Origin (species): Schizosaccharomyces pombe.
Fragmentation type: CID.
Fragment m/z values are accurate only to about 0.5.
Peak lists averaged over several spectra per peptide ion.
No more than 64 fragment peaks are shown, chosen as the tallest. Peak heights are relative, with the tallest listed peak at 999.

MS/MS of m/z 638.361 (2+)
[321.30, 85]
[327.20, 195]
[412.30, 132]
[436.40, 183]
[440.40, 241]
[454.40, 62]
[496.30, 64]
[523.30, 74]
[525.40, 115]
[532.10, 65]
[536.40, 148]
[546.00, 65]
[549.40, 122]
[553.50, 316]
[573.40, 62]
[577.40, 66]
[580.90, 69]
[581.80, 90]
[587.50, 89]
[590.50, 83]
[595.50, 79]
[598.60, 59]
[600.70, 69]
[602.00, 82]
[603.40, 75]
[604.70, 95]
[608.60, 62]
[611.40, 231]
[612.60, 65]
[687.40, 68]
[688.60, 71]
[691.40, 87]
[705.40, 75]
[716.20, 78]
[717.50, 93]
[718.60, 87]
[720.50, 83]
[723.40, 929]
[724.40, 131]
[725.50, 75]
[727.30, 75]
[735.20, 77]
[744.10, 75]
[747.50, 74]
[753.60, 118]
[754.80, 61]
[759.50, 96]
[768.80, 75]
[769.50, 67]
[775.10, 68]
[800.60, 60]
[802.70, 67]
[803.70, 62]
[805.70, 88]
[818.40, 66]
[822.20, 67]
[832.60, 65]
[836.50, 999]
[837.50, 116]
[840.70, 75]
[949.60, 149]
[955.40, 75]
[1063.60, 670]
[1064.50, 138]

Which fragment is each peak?
321.30,y3 +SSK
436.40,y4 +D
549.40,y5 +L
723.40,y7 +SS
836.50,y8 +L
949.60,y9 +I
1063.60,y10 +N
581.80,y11++ +V
327.20,b3 +IVN
440.40,b4 +I
553.50,b5 +L
840.70,b8 +SSL
705.40,y7-H2O
818.40,y8-H2O
536.40,b5-NH3
412.30,a4
525.40,a5
724.40,y7 isotope
837.50,y8 isotope
1064.50,y10 isotope

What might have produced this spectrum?
IVNILSSLDSSK
Reliability: near certain
Lower-ranked matches: -

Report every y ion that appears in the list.
y3, y4, y5, y7, y8, y9, y10 and y11.